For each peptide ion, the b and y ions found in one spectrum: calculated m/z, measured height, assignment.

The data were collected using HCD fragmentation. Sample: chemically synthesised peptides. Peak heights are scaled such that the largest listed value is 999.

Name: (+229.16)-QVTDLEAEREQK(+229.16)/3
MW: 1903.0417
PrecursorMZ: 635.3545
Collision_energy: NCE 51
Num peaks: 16
358.229 959 b1
376.276 470 y1
395.243 60 y4++
457.297 320 b2
495.283 50 y6++
504.334 230 y2
558.345 110 b3
616.346 80 y8++
633.377 150 y3
636.343 20 b9++
673.372 999 b4
786.456 140 b5
915.498 90 b6
986.536 30 b7
1115.578 20 b8
1231.684 20 y8

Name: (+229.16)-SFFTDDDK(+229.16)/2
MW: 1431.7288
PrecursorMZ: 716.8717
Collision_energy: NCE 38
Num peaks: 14
317.202 549 b1
376.276 999 y1
464.271 340 b2
491.303 420 y2
606.330 270 y3
611.339 200 b3
712.387 70 b4
721.357 100 y4
822.404 140 y5
827.414 210 b5
942.441 170 b6
969.473 100 y6
1057.468 180 b7
1116.541 70 y7

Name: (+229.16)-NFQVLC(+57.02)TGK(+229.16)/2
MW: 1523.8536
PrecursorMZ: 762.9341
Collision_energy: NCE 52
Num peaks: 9
344.213 999 b1
376.276 80 y1
433.297 120 y2
491.282 420 b2
534.345 50 y3
619.340 360 b3
694.376 30 y4
718.409 50 b4
807.460 10 y5

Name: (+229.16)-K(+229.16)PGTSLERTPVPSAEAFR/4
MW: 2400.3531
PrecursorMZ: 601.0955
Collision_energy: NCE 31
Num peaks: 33
175.119 280 y1
294.218 829 b1++
389.198 180 y7++
393.224 230 y3
421.779 40 b4++
443.275 320 b8+++
465.295 90 b5++
476.957 180 b9+++
521.837 80 b6++
522.267 30 y4
542.331 290 b11+++
574.682 20 b12+++
586.358 220 b7++
603.693 50 b13+++
605.651 100 y17+++
615.833 150 y11++
627.372 130 b14+++
670.386 649 b15+++
680.354 120 y12++
694.065 420 b16+++
743.088 170 b17+++
777.389 559 y7
780.412 90 y14++
812.993 130 b11++
830.936 40 y15++
859.447 50 y16++
876.457 20 y8
907.973 999 y17++
940.554 30 b14++
973.510 240 y9
1005.075 40 b15++
1040.594 120 b16++
1074.558 100 y10